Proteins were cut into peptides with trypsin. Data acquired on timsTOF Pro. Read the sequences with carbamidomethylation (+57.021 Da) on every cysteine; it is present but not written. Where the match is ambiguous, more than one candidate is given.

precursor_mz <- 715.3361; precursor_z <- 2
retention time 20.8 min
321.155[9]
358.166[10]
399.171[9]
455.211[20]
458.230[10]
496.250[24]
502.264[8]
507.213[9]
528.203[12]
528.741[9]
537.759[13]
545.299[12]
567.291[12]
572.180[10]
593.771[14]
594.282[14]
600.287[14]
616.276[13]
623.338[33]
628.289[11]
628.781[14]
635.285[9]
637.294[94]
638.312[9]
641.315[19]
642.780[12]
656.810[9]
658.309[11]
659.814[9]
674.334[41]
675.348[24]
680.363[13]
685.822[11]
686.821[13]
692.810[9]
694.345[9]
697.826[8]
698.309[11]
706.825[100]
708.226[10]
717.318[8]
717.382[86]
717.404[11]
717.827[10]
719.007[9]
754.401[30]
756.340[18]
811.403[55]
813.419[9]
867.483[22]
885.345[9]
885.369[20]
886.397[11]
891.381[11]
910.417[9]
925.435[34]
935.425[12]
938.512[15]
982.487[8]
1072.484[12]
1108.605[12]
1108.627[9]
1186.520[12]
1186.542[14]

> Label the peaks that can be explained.
545.299,y4
674.334,y5 +E
811.403,y6 +H
925.435,y7 +N
1072.484,y8 +F
1186.542,y9 +N
593.771,y9++
637.294,y10++ +S
686.821,y11++ +V
358.166,b4
756.340,b7 +FNH
885.369,b8 +E
507.213,b9++ +Q
628.289,b11++ +LE
628.781,y10-NH3++
706.825,precursor-NH3++
399.171,int. FNH

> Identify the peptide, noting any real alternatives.
GVSNFNHEQLER 99%

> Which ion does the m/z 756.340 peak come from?
Ion b7 is the peak at m/z 756.340: the first 7 residues (GVSNFNH), charge 1+.